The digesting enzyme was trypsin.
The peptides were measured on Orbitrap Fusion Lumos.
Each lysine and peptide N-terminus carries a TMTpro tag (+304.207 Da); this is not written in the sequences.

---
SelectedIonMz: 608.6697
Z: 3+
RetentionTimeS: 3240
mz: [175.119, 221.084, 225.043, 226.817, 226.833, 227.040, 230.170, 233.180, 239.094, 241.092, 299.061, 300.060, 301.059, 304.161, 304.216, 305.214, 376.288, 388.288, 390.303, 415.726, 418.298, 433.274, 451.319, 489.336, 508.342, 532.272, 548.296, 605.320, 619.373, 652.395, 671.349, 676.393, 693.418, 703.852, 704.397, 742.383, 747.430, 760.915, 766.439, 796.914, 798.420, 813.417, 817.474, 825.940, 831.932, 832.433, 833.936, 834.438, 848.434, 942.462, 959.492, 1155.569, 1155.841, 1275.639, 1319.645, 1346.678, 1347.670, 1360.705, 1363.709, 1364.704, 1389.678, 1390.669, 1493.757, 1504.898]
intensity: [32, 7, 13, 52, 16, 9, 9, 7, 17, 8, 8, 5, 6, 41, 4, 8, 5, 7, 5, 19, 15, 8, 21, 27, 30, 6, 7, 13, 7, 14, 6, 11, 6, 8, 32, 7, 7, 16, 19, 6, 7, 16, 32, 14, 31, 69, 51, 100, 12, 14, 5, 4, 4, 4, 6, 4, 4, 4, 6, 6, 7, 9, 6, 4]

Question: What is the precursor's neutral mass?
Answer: First m/z − 1.00728, then × 3: 1822.987 Da.

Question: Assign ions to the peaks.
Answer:
y1	175.119
y2	304.161
intact tag	305.214
a1	390.303
y7^2+	415.726
b1	418.298
b2	489.336
y4	532.272
b3	652.395
y5-NH3	671.349
y12^2+	703.852
y6-NH3	742.383
b11^2+	760.915
b4	766.439
y7-NH3	813.417
y8-NH3	942.462
y8	959.492
y10-NH3	1155.569
y12-NH3	1389.678
y12-NH3 M+1	1390.669

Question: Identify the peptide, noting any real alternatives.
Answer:
1. IAYNVEAARVEQ[+0.9840]R	0.99

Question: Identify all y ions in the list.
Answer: y1, y2, y4, y7, y8 and y12.